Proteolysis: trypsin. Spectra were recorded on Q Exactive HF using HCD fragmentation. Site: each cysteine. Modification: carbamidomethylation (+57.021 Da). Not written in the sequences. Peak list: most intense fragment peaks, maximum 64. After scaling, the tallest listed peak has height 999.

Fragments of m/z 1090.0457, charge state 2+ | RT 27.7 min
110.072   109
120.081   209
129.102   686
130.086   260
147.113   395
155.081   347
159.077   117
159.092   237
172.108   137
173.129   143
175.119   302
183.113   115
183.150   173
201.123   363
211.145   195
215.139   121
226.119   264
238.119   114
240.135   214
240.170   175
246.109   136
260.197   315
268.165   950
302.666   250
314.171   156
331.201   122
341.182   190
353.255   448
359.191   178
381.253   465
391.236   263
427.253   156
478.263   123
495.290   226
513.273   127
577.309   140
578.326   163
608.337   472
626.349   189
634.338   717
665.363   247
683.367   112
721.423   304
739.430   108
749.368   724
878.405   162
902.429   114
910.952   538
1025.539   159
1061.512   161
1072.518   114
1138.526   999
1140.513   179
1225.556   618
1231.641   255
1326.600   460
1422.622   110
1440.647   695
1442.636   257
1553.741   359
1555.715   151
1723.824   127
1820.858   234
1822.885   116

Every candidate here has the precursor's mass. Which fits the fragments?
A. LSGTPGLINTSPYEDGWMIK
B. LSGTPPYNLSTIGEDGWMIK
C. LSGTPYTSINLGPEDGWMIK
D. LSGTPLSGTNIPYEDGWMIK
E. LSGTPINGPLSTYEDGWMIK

(A)
Matches (b and y ions) = 20 for A, 12 for B, 12 for C, 13 for D and 13 for E.

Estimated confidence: 99%
Fragment matches:
y1-H2O: 129.102
y1-NH3: 130.086
y1: 147.113
internal PG: 155.081
internal GT: 159.077
Imm-W: 159.092
a2: 173.129
b2-H2O: 183.113
b2: 201.123
b3-H2O: 240.135
internal SGT: 246.109
y2: 260.197
internal PGL: 268.165
b4-H2O: 341.182
b4: 359.191
y3: 391.236
internal PGLIN: 495.290
b6: 513.273
y4: 577.309
b7-H2O: 608.337
b7: 626.349
y5: 634.338
b8-H2O: 721.423
b8: 739.430
y6: 749.368
y7: 878.405
y16-NH3++: 902.429
y16++: 910.952
y9: 1138.526
y10: 1225.556
y11: 1326.600
y12-H2O: 1422.622
y12: 1440.647
y13: 1553.741
y15: 1723.824
y16: 1820.858